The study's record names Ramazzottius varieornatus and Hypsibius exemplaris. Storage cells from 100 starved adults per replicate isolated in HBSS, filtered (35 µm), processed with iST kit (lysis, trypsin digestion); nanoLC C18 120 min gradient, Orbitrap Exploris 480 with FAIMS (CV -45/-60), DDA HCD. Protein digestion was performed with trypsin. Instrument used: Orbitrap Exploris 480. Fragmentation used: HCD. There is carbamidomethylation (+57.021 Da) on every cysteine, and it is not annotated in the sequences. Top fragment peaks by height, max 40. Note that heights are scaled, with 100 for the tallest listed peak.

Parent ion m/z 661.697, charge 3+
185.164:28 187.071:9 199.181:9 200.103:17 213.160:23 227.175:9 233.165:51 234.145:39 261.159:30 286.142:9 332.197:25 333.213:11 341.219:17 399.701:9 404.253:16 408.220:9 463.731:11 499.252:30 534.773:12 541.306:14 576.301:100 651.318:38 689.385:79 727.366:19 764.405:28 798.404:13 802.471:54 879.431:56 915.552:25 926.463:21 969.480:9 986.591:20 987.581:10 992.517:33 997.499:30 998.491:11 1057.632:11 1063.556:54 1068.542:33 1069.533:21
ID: IVQAEGEAQAALLLGDAVSK
How sure: 0.99
Not ruled out: none close
Formula: C86H147N23O30
Monoisotopic mass: 1982.0684 Da
Share of listed intensity explained: 58%
Bond coverage: 14 of 19
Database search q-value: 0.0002
Order not shown by the fragments: I1-V2, A4-E5, G6-E7, G15-D16, S19-K20
Ions assigned: y2 (234.15), y3 (333.21), y4 (404.25), y6 (576.30), y7 (689.39), y8 (802.47), y9 (915.55), y10 (986.59), y11 (1057.63), b2 (213.16), b3 (341.22), b5 (541.31), b7 (727.37), b8 (798.40), b9 (926.46), b10 (997.50), b11 (1068.54), a2 (185.16), internal EG (187.07), internal LL-CO (199.18), internal QA (200.10), internal LL (227.18), internal LGD (286.14)
Apparently also in the isolation window: FLALDLGGTNFR (2+), giving b2 (261.16), b3 (332.20), y7 (764.41), y8 (879.43), y9 (992.52), y10 (1063.56)